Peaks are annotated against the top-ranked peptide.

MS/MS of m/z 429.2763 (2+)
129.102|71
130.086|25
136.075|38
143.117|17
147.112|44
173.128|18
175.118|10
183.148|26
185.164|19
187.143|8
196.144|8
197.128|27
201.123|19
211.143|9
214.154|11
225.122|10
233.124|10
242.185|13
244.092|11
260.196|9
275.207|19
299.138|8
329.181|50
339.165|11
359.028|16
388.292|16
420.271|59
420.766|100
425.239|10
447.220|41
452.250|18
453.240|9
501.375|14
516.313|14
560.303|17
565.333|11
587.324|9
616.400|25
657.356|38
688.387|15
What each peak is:
147.112 y1 +K
275.207 y2 +K
388.292 y3 +L
501.375 y4 +L
616.400 y5 +D
129.102 y1-18
130.086 y1-17
225.122 b2-17
339.165 b3-18
452.250 b4-18
565.333 b5-18
214.154 a2
329.181 a3
420.271 prec-18^2
420.766 prec-17^2
242.185 LK internal
Likeliest peptide: QLDLLKK - 99%
Modifications: none | Molecular formula: C39H72N10O11 | Precursor error: -0.2 ppm | Backbone bonds with an ion: 5 of 6 | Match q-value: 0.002

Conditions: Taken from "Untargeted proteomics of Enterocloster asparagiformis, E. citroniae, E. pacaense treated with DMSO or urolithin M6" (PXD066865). Proteins were subjected to digestion with trypsin. Source instrument: Orbitrap Fusion.